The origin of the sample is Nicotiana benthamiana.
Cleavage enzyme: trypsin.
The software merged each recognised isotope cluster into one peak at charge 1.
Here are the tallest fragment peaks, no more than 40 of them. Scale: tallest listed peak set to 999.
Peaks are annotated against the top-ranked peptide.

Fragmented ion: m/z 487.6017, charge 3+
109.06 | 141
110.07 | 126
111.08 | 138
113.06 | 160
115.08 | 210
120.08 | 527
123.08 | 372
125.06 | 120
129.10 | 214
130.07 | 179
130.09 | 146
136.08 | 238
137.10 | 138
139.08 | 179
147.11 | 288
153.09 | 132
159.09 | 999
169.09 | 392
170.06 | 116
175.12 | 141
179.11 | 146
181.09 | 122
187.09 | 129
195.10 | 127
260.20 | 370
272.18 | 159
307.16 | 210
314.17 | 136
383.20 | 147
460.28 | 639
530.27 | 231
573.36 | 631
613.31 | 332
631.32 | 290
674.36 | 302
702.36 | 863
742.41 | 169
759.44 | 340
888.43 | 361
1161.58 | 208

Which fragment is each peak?
y1 +K at 147.11, y2 +I at 260.20, y4 +AE at 460.28, y5 +L at 573.36, y6 +W at 759.44, b3 +RPE at 383.20, b4 +F at 530.27, b5 +T at 631.32, b6 +A at 702.36, b7 +W at 888.43, y1-H2O at 129.10, y1-NH3 at 130.09, y6-NH3 at 742.41, b5-H2O at 613.31, b5-H2O^2+ at 307.16, a6 at 674.36, internal LAE at 314.17, imm F at 120.08, imm W at 159.09

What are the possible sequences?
{"RPEFTAWLAEIK": "99%"}

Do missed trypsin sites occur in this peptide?
None present.

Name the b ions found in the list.
b3, b4, b5, b6 and b7.